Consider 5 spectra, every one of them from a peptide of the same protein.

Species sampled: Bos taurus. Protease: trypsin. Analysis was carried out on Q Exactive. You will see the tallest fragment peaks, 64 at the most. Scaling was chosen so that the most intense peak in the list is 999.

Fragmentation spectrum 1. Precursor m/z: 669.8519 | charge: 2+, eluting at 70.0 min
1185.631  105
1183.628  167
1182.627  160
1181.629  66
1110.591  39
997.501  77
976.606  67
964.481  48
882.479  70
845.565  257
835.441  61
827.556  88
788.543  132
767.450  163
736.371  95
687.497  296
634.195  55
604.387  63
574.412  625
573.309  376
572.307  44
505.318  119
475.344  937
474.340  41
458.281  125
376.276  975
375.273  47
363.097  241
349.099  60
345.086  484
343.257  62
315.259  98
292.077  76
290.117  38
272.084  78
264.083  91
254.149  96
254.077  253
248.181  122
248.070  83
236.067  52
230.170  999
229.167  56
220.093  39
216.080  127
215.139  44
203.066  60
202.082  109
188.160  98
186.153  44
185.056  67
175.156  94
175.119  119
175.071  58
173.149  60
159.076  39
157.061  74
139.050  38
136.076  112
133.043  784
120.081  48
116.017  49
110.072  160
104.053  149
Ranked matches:
1. DSC[Carbamidomethyl]MGTLVVK[TMT6plex] [99%]
Identified fragments: 376.276 y1, 475.344 y2, 574.412 y3, 687.497 y4, 788.543 y5, 845.565 y6, 976.606 y7, 203.066 b2, 363.097 b3, 827.556 y6-H2O, 185.056 b2-H2O, 345.086 b3-H2O, 634.195 b6-H2O, 175.071 a2, 159.076 internal GT, 215.139 internal TL, 248.070 internal SC[Carbamidomethyl], 264.083 internal C[Carbamidomethyl]M-CO, 290.117 internal MGT, 292.077 internal C[Carbamidomethyl]M, 349.099 internal C[Carbamidomethyl]MG, 104.053 immonium M, 133.043 immonium C(cam), 230.170 whole tag

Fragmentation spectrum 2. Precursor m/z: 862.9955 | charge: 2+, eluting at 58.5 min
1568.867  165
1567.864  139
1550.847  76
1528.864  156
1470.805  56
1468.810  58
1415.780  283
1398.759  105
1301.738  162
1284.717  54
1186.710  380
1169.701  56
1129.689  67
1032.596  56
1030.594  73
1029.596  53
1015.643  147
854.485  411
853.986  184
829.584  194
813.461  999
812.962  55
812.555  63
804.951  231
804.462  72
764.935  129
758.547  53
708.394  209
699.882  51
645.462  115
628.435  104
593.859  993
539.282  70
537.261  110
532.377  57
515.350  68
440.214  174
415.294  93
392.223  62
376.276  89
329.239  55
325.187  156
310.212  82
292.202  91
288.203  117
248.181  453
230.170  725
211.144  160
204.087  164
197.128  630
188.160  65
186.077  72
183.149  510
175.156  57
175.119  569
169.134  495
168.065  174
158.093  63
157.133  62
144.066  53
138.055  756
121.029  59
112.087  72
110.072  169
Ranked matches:
1. VPINDGNGEAILK[TMT6plex]R [99%]
Identified fragments: 175.119 y1, 532.377 y2, 645.462 y3, 758.547 y4, 829.584 y5, 1015.643 y7, 1129.689 y8, 1186.710 y9, 593.859 y9++, 1301.738 y10, 1415.780 y11, 708.394 y11++, 1528.864 y12, 764.935 y12++, 813.461 y13++, 197.128 b2, 310.212 b3, 539.282 b5, 158.093 y1-NH3, 515.350 y2-NH3, 628.435 y3-NH3, 812.555 y5-NH3, 1284.717 y10-NH3, 1398.759 y11-NH3, 699.882 y11-NH3++, 804.462 y13-H2O++, 804.951 y13-NH3++, 292.202 b3-H2O, 169.134 a2, 853.986 prec-H2O++, 854.485 prec-NH3++, 183.149 internal PI-CO, 211.144 internal PI, 325.187 internal PIN, 440.214 internal PIND, 112.087 immonium R-NH3, 230.170 whole tag

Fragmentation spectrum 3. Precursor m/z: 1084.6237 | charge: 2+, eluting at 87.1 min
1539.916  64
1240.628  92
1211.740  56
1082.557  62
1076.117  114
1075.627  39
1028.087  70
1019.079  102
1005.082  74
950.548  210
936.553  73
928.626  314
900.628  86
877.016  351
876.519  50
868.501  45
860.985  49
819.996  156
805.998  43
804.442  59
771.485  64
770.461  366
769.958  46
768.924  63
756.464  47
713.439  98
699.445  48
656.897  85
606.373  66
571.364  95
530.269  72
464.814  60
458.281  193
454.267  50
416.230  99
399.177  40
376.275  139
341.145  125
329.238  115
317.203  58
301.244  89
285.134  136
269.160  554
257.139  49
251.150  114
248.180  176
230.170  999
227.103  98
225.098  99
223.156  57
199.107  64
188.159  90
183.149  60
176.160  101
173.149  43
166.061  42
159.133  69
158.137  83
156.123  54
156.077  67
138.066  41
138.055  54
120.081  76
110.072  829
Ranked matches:
1. [TMT6plex]-VELK[TMT6plex]PGETLNVNFHL [99%]
Identified fragments: 269.160 y2, 416.230 y3, 530.269 y4, 1240.628 y11, 329.238 b1, 458.281 b2, 571.364 b3, 928.626 b4, 1211.740 b7, 606.373 b7++, 656.897 b8++, 713.439 b9++, 1539.916 b10, 770.461 b10++, 819.996 b11++, 877.016 b12++, 950.548 b13++, 1019.079 b14++, 251.150 y2-H2O, 868.501 b12-NH3++, 301.244 a1, 900.628 a4, 1075.627 prec-H2O++, 1076.117 prec-NH3++, 257.139 internal FH-CO, 285.134 internal FH, 399.177 internal NFH, 110.072 immonium H, 120.081 immonium F, 230.170 whole tag

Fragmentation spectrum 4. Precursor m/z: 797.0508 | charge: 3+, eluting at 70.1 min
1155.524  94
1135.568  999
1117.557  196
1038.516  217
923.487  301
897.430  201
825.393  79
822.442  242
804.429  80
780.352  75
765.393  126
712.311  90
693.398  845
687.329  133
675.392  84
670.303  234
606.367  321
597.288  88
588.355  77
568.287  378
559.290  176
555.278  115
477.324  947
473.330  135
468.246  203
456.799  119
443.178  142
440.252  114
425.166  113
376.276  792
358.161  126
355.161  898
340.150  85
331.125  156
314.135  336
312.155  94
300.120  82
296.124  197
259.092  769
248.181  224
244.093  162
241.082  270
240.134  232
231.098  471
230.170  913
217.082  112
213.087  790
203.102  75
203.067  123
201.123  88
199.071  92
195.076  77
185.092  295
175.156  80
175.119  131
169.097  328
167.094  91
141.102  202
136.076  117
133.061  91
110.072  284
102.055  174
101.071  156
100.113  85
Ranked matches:
1. EEVPAADLSDQVPDTESETK[TMT6plex] [99%]
Identified fragments: 376.276 y1, 477.324 y2, 606.367 y3, 693.398 y4, 822.442 y5, 923.487 y6, 1038.516 y7, 1135.568 y8, 568.287 y8++, 259.092 b2, 358.161 b3, 597.288 b6, 712.311 b7, 825.393 b8, 1155.524 b11, 588.355 y3-H2O, 675.392 y4-H2O, 804.429 y5-H2O, 1117.557 y8-H2O, 241.082 b2-H2O, 340.150 b3-H2O, 102.055 a1, 231.098 a2, 141.102 internal PA-CO, 169.097 internal PA, 185.092 internal PD-CO, 199.071 internal DT-H2O, 201.123 internal LS, 203.067 internal SD, 213.087 internal PD, 217.082 internal DT, 240.134 internal PAA, 244.093 internal DQ, 296.124 internal PDT-H2O, 312.155 internal VPD, 314.135 internal PDT, 331.125 internal SDQ, 355.161 internal PAAD, 443.178 internal PDTE, 468.246 internal PAADL, 555.278 internal PAADLS, 101.071 immonium Q, 230.170 whole tag

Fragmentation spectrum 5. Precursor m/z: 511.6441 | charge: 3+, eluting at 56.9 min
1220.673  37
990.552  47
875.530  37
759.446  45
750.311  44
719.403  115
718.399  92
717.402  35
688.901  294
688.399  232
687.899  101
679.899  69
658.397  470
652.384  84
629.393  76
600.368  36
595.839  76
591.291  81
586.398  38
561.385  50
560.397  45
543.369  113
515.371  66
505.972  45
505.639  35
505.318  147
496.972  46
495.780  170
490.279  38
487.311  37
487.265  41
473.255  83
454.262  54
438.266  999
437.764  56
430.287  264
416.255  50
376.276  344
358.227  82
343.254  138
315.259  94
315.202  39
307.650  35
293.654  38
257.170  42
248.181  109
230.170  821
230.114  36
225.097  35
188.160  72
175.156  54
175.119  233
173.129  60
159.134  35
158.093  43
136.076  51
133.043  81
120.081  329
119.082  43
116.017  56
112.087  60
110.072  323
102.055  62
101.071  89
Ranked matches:
1. [TMT6plex]-LSIN[Deamidated]TQNK[TMT6plex]R [99%]
Identified fragments: 175.119 y1, 875.530 y5, 438.266 y5++, 990.552 y6, 495.780 y6++, 595.839 y8++, 343.254 b1, 430.287 b2, 543.369 b3, 658.397 b4, 759.446 b5, 679.899 b8++, 158.093 y1-NH3, 629.393 y3-NH3, 315.202 y3-NH3++, 487.265 y6-NH3++, 315.259 a1, 515.371 a3, 505.639 prec-H2O+++, 505.972 prec-NH3+++, 600.368 internal QNK[TMT6plex], 101.071 immonium Q, 112.087 immonium R-NH3, 230.170 whole tag

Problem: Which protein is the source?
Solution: Complement C3 (C3, Q2UVX4).